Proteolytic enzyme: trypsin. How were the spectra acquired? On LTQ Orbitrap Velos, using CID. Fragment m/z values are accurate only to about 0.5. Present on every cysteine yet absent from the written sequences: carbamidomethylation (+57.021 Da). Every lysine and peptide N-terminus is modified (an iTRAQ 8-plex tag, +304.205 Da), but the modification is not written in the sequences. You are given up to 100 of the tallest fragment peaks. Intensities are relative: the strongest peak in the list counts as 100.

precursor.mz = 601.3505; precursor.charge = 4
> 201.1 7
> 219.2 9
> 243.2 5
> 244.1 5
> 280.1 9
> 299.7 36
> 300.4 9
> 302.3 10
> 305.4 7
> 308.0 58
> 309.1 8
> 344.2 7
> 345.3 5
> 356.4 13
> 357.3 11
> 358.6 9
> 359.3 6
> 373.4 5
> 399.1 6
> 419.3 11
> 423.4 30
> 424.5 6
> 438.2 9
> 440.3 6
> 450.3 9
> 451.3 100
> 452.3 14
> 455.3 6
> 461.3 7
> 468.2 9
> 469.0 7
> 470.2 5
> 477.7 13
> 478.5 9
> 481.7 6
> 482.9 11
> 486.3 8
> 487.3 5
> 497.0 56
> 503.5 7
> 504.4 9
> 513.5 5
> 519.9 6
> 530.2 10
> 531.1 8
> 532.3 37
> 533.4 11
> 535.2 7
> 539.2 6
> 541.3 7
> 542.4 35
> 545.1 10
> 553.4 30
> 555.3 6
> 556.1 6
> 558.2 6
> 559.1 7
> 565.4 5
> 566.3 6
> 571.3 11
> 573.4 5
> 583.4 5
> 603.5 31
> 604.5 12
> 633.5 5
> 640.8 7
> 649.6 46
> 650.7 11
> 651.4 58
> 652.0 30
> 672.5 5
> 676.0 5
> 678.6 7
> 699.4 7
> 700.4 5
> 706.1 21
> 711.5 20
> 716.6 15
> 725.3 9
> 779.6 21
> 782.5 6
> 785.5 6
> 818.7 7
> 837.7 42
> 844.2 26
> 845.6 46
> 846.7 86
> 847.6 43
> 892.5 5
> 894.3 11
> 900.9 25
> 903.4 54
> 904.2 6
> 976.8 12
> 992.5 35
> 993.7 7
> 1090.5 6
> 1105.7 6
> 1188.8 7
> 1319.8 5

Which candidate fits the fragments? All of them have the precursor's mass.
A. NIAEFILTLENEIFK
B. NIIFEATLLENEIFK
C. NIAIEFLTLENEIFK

Pick C, NIAIEFLTLENEIFK. Matched b and y ion counts: 15 for A, 11 for B and 19 for C.

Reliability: near certain, 99%
Assignments: 299.7: y2²⁺, 302.3: b3²⁺, 356.4: y3²⁺, 419.3: b1, 423.4: b5²⁺, 451.3: y1, 452.3: y1 isotope, 477.7: y5²⁺, 497.0: b6²⁺, 504.4: a2, 532.3: b2, 533.4: b2 isotope, 542.4: y6²⁺, 553.4: b7²⁺, 603.5: b3 or b8²⁺, 649.6: y8²⁺, 651.4: b9-H2O²⁺, 699.4: b4-NH3, 706.1: y9²⁺, 711.5: y3, 725.3: b10²⁺, 779.6: y10²⁺, 837.7: b12-H2O²⁺, 844.2: y11²⁺, 845.6: b5, 846.7: b12²⁺, 900.9: y12²⁺, 903.4: b13²⁺, 976.8: b14²⁺, 992.5: b6 or y14²⁺, 1105.7: b7, 1319.8: b9